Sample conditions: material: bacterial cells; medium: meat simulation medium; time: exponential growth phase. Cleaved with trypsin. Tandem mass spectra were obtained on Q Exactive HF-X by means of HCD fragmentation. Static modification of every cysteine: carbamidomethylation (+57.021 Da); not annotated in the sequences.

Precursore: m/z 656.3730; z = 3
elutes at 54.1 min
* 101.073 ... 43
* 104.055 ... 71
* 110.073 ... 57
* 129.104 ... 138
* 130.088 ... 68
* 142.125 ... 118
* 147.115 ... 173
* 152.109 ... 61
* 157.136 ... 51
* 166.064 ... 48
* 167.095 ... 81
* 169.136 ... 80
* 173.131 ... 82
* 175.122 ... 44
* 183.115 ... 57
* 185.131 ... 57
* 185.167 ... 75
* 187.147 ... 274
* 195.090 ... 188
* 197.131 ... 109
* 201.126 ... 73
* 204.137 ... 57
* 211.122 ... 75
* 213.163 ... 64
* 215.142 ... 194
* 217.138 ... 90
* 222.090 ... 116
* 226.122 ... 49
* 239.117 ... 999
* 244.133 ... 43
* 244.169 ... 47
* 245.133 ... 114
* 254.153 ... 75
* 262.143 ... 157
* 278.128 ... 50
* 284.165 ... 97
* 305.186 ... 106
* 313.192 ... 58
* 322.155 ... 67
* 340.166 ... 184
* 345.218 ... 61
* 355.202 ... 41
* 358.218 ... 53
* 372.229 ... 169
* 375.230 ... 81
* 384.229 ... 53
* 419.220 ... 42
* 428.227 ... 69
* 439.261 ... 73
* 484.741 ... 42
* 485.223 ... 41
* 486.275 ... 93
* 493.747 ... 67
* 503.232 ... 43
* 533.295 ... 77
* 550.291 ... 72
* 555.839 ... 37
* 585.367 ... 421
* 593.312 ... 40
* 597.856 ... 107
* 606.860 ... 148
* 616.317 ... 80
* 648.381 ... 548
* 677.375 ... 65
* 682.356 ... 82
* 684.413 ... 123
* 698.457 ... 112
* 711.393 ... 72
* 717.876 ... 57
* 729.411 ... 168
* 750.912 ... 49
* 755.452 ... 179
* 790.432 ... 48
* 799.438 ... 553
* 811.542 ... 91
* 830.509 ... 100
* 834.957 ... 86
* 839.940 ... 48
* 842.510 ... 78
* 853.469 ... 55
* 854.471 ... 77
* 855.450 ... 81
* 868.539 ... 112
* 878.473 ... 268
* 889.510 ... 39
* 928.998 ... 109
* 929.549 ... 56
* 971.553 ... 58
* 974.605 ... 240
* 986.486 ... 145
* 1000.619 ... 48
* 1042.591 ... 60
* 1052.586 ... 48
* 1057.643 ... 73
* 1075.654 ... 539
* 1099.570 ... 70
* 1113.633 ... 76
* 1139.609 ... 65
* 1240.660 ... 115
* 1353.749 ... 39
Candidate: QRPGLSDTMILAVVNPQK (90%)
Mass error: +15.3 ppm
Residues whose order the peaks leave open: Q1-T8, P16-Q17
Fragment annotation: 101.07: a1; 104.06: immonium M; 129.10: y1-H2O; 130.09: y1-NH3; 147.12: y1; 211.12: b4-H2O^2; 355.20: y3-NH3; 372.23: y3; 419.22: b8-H2O^2; 428.23: b8^2; 484.74: b9-H2O^2; 486.28: y4; 493.75: b9^2; 550.29: b10^2; 684.41: y6; 755.45: y7; 855.45: b8; 868.54: y8; 986.49: b9; 1099.57: b10